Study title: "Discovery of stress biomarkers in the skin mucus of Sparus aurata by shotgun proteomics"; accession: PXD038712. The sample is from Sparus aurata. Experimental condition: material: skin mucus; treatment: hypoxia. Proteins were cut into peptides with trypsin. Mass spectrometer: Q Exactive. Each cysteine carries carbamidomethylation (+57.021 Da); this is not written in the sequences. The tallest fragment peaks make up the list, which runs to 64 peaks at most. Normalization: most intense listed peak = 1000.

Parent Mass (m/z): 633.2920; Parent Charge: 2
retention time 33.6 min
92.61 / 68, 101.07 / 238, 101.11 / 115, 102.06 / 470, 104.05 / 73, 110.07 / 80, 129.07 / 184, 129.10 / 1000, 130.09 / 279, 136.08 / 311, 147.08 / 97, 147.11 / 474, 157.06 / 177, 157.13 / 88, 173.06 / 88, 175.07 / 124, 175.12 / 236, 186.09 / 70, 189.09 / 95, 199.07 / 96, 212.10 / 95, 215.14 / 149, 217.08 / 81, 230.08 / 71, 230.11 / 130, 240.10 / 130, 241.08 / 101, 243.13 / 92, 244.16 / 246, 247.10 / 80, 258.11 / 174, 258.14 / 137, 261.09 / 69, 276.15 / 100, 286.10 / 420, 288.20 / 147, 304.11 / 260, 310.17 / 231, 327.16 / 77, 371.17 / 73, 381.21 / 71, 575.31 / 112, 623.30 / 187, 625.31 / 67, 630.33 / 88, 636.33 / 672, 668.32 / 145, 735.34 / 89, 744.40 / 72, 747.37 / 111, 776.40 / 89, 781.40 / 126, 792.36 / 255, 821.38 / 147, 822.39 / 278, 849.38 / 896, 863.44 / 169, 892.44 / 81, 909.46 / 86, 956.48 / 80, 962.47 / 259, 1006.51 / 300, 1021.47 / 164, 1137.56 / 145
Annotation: y1 +R (175.12); y2 +I (288.20); y5 +SAE (575.31); y6 +C (735.34); y7 +G (792.36); y8 +G (849.38); y9 +L (962.47); b2 +SS (175.07); b3 +E (304.11); b2-H2O (157.06); b3-H2O (286.10); a2 (147.08); imm. E (102.06)
Candidates:
1. SSELGGCSAEIR | confident, 99%
PTMs: only the fixed ones
Molecular formula: C49H84N16O21S
Calculated monoisotopic mass: 1264.5718 Da
Mass error: -1.8 ppm
Share of listed intensity explained: 30%
Source protein: Lectin, mannose-binding 2 (LMAN2, A0A671UNW7)
Residues: 195-206
Species: Sparus aurata
Order not fixed by the main ion series: S8-E10
Likely also present: DGGQQLTQEYK (2+), giving y1 (147.11); b2 (173.06); b3 (230.08); y2 (310.17); y5 (668.32); y6 (781.40); y7 (909.46)